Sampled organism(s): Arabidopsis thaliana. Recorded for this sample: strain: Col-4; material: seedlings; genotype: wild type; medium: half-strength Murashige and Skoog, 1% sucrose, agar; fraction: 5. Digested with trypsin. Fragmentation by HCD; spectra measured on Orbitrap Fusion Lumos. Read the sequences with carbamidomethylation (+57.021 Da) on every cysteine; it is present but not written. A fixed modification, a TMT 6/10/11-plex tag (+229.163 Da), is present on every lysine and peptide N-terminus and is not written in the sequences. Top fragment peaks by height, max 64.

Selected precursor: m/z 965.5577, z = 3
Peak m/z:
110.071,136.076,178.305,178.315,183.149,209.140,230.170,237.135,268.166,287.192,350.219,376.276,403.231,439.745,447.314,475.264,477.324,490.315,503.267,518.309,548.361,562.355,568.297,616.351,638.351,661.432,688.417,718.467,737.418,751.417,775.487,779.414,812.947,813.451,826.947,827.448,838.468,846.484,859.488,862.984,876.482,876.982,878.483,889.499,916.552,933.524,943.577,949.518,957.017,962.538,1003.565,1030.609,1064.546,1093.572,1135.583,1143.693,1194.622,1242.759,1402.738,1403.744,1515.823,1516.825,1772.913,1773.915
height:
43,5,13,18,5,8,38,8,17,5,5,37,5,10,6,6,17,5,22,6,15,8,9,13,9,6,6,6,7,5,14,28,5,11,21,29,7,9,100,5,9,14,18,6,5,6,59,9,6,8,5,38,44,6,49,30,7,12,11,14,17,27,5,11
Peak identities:
imm H	110.07
imm Y	136.08
int(HV-28)	209.14
cleaved tag	230.17
int(HV)	237.14
int(PLG)	268.17
int(LHV)	350.22
y1	376.28
y2	477.32
b3	503.27
int(PLGLH)	518.31
y3	548.36
b4	616.35
y5	718.47
a5	751.42
y6	775.49
b5	779.41
b14^2	826.95
b14^2 M+1	827.45
b15^2	876.48
b15^2 M+1	876.98
b6	878.48
y8	943.58
b7	949.52
y9	1030.61
b8	1064.55
b9	1135.58
y10	1143.69
y11	1242.76
b12	1402.74
b12 M+1	1403.74
b13	1515.82
b13 M+1	1516.83
Proposed peptides: {"TGDLYVADAPLGLHVISPAGGLATK": "99%"}
Mods: only the fixed ones
Theoretical neutral mass: 2893.6319 Da
Precursor mass error: +6.7 ppm
Intensity explained: 68%
Cleavages seen: 18 of 24
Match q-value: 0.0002
Neutral mass: 2893.651 Da
Residues whose order the peaks leave open: T1-D3, P10-G12, P18-A19, G21-L22
Probable second peptide in the scan: GFGFVTMGSIEEAK [z=2] - y2 447.31, b4 638.35, b5 737.42, b6 838.47, y7 962.54, y8 1093.57, y9 1194.62